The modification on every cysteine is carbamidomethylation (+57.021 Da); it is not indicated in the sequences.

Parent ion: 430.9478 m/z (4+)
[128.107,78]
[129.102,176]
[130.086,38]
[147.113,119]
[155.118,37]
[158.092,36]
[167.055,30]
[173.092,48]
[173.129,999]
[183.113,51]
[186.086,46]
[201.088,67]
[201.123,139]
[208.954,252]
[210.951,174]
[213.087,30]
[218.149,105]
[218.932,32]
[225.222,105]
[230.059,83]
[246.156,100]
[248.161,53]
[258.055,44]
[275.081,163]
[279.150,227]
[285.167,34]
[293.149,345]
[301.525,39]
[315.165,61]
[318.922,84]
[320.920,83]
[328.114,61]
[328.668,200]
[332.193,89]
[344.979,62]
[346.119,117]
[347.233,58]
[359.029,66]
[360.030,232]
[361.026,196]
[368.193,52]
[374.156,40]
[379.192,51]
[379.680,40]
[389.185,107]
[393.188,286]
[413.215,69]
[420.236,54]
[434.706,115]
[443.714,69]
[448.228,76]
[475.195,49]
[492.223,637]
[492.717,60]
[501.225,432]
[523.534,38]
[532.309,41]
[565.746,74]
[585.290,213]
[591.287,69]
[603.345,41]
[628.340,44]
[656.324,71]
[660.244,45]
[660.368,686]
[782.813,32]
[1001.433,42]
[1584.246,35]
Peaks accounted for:
m/z 129.102: y1-H2O
m/z 130.086: y1-NH3
m/z 147.113: y1
m/z 201.123: y2-NH3
m/z 218.149: y2
m/z 285.167: b2
m/z 293.149: b4 2+
m/z 315.165: y3-NH3
m/z 328.668: b5 2+
m/z 332.193: y3
m/z 346.119: int. CNA
m/z 393.188: b6 2+
m/z 420.236: a3
m/z 434.706: b7-H2O 2+
m/z 443.714: b7 2+
m/z 448.228: b3
m/z 475.195: y4-NH3
m/z 492.223: y4
m/z 492.717: b8-NH3 2+
m/z 501.225: b8 2+
m/z 565.746: b9 2+
m/z 585.290: b4
m/z 591.287: y5
m/z 656.324: b5
m/z 1001.433: b8
Plausible peptides: {"RQYHAETDEVCNAK": 0.99}
Mods: only the fixed ones
Matched intensity: 43%
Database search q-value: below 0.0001
Neutral mass: 1719.762 Da

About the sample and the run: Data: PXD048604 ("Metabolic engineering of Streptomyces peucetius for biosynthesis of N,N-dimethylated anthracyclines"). Sample from Streptomyces peucetius subsp. caesius. Enzyme used for proteolysis: trypsin. Acquisition: HCD on Q Exactive HF.